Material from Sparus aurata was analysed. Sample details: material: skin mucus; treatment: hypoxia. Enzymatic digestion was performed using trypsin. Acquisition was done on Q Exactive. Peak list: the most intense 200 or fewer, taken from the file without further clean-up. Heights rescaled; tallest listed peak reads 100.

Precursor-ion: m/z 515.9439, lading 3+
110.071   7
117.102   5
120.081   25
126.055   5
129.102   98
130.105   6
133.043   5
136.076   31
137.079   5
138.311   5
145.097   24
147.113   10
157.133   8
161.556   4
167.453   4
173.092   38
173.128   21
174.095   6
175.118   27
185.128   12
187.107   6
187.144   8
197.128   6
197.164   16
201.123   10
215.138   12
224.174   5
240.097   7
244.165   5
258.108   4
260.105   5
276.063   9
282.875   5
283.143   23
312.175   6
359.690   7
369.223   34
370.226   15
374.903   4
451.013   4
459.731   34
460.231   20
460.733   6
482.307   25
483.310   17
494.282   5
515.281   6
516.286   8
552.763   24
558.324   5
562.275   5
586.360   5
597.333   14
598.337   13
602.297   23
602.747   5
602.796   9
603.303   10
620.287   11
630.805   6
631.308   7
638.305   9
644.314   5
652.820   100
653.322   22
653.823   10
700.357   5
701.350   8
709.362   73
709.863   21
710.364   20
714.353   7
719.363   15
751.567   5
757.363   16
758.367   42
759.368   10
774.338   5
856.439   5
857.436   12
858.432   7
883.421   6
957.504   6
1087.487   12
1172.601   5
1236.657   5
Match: KLTVADAERNC(+57.02)IR
Estimated confidence: almost certain, 99%
Mods: carbamidomethylation on C11 | Elemental formula: C63H112N22O21S | Monoisotopic mass: 1544.8093 Da | Precursor error: +0.4 ppm | Explained intensity: 37% | Organism: Sparus aurata | Neutral mass: 1544.810 Da | Order not fixed by the main ion series: A5-D6, A7-E8, N10-I12
Interpreted peaks:
- y1, 175.118
- y4, 562.275
- y5(2+), 359.690
- y7(2+), 459.731
- y9(2+), 552.763
- y10(2+), 602.297
- y11(2+), 652.820
- y12(2+), 709.362
- y5-17, 701.350
- y9-17, 1087.487
- y12-18(2+), 700.357
- b2-18, 224.174
- int. ADA, 258.108
- C(cam) immonium, 133.043
- y7(2+) iso1, 460.231
- y7(2+) iso2, 460.733
- y10(2+) iso1, 602.796
- y10(2+) iso2, 603.303
- y11(2+) iso1, 653.322
- y11(2+) iso2, 653.823
- y12(2+) iso1, 709.863
- y12(2+) iso2, 710.364
Likely co-fragmented peptide: TAVC(+57.02)DIPPR (2+), giving b2 173.092, y3 369.223, y4 482.307, y5 597.333, y6 757.363